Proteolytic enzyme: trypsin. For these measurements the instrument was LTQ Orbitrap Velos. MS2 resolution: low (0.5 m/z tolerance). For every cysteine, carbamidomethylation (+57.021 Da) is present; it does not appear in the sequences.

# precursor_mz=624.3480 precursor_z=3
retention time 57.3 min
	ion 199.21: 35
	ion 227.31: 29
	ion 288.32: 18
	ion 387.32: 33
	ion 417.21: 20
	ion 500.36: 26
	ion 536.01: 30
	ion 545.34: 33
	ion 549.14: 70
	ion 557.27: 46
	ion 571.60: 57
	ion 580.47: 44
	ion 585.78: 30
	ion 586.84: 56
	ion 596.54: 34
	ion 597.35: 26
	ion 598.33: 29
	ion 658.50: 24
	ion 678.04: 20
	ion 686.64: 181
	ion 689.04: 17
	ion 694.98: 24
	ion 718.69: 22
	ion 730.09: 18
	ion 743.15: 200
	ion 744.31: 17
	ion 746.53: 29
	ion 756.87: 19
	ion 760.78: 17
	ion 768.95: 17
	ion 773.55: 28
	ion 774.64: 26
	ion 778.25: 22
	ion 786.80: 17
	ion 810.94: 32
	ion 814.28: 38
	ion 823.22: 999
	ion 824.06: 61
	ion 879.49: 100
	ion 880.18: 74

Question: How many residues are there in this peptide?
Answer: Residue count: 15.

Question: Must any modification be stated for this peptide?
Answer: Nope.

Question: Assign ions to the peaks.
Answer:
* 199.21 = a2
* 227.31 = b2
* 288.32 = y2
* 500.36 = b4
* 545.34 = y4
* 580.47 = y9++
* 658.50 = y5
* 686.64 = y11++
* 743.15 = y12++
* 773.55 = y6
* 823.22 = y13++
* 879.49 = y14++

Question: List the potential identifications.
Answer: {"IICLLVEEKDLQEIR": "99%"}

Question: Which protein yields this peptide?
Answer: 3 beta-hydroxysteroid dehydrogenase/Delta 5-->4-isomerase (HSD3B, P14893), residues 19 to 33; the same sequence is also encoded elsewhere (other genes: 1).